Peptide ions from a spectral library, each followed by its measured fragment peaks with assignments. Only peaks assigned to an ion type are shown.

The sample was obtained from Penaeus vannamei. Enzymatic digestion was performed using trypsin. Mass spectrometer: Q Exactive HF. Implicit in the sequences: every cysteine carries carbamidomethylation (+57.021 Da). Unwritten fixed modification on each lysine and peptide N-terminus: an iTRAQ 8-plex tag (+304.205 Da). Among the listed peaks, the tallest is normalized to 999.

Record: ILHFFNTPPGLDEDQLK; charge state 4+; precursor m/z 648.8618
101.071 81 Q immonium
102.055 100 E immonium
110.071 181 H immonium
252.133 266 internal PPG
305.209 324 tag ion
334.722 162 b3 2+
360.102 52 internal DED
365.217 59 internal PPGL
383.190 115 internal PGLD
408.256 141 b4 2+
418.294 192 b1
451.315 999 y1
480.244 270 internal PPGLD
531.376 198 b2
538.809 163 b6 2+
564.399 438 y2
580.330 323 b7-H2O 2+
589.335 207 b7 2+
637.861 82 b8 2+
640.441 52 a3
668.441 134 b3
675.430 107 y3-NH3
714.900 155 b10 2+
807.488 61 y4
815.509 101 b4
962.577 60 b5
1076.618 75 b6
1159.645 117 b7-H2O
1177.661 94 b7
Estimated probability: 0.99

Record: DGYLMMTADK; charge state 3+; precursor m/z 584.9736
104.053 429 M immonium
136.076 238 Y immonium
420.233 182 b1
451.313 999 y1
477.256 142 b2
566.339 498 y2
612.323 117 a3
637.378 189 y3
640.319 463 b3
738.423 137 y4
753.404 539 b4
884.446 255 b5
Estimated probability: 0.99